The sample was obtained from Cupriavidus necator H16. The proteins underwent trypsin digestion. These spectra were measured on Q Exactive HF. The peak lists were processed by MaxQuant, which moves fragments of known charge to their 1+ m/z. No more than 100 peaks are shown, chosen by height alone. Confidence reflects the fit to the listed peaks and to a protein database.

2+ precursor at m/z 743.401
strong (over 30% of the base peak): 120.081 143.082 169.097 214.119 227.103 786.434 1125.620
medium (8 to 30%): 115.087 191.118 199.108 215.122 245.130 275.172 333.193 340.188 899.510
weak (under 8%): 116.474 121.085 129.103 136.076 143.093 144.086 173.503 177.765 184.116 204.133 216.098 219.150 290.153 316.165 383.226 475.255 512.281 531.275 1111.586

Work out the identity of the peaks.
m/z 204.13: y2
m/z 275.17: y3
m/z 475.26: y5
m/z 786.43: y8
m/z 899.51: y9
m/z 1125.62: y11
m/z 143.08: b2
m/z 214.12: b3
m/z 129.10: y1-H2O
m/z 115.09: a2
m/z 199.11: internal-PT
m/z 227.10: internal-PE
m/z 245.13: internal-FP
m/z 316.17: internal-AFP
m/z 340.19: internal-PEL
m/z 383.23: internal-PTIA
m/z 120.08: immonium F
m/z 121.09: immonium F 13C
m/z 144.09: b2 13C
m/z 215.12: b3 13C

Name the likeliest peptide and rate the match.
- AAAFPELPTIAEAGK, near certain

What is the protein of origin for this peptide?
Probable extra-cytoplasmic solute receptor (H16_A2772, Q0K820), residues 233 to 247.